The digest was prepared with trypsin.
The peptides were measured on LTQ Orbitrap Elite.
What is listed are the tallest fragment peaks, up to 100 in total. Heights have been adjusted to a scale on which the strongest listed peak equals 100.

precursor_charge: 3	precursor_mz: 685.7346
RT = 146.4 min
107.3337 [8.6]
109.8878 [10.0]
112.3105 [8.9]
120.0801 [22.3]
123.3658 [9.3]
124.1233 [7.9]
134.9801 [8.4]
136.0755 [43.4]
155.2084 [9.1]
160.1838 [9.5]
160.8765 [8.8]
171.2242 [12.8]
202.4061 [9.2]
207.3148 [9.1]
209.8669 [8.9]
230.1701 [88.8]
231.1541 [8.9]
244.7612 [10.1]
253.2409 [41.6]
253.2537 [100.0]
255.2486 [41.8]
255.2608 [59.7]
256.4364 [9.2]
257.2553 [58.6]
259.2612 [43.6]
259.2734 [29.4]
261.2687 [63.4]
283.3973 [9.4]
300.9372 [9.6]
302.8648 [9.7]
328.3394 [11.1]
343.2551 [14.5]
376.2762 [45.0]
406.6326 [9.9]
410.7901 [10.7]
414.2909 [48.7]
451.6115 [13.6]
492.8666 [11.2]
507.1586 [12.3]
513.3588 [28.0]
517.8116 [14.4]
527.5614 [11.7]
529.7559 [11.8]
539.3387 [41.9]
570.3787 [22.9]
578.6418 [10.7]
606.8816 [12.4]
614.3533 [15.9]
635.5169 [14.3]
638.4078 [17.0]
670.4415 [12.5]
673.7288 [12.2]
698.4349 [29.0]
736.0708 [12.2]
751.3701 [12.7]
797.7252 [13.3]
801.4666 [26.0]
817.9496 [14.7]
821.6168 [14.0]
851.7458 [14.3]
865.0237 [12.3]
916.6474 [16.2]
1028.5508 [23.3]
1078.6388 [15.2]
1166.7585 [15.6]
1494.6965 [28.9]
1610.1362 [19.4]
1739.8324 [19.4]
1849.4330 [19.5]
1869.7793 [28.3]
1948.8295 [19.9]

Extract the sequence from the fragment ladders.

The precursor is at m/z 685.7346, its charge is 3+, and its neutral mass is 2054.182 Da.

y series, C-terminal residue first, counted from water plus a proton (19.018):
y1 376.2762: +357.2584 = K(+229.16)
y2 539.3387: +163.0625 = Y
y3 638.4078: +99.0691 = V
y4 801.4666: +163.0588 = Y
Remaining mass between the last y ion and MH+: 1253.72 = a gap that this step does not resolve

The b series goes from the N-terminus, and its starting value is a proton (1.007):
b1 343.2551: +342.2478 = L/I with the terminal +229.16
b2 414.2909: +71.0358 = A
b3 513.3588: +99.0679 = V
b4 570.3787: +57.0199 = G
b5 698.4349: +128.0562 = Q
b ion 1028.5508: +330.1159 = a gap that this step does not resolve

Given the precursor mass, the b ion at 1028.5508 and the y ion at 801.4666 break bonds that are 226.18 apart: tentatively L/I + L/I

These singly charged ions give only part of the sequence: [+229.1629]-LAVGQ(330.1159 Da)(226.18 Da)YVYK[+229.1629]. Leu and Ile weigh the same, so both are written L.

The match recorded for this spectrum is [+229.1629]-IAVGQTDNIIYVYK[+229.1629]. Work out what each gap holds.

330.1159: TDN, 330.118 by calculation
226.18: II, 226.168 by calculation
Whole peptide: calculated 2054.182 Da, measured 2054.182.

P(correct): 99%
Fragment matches:
136.08 immonium Y
230.17 tag ion
343.26 b1
376.28 y1
414.29 b2
513.36 b3
539.34 y2
570.38 b4
638.41 y3
670.44 a5
698.43 b5
801.47 y4
1028.55 b8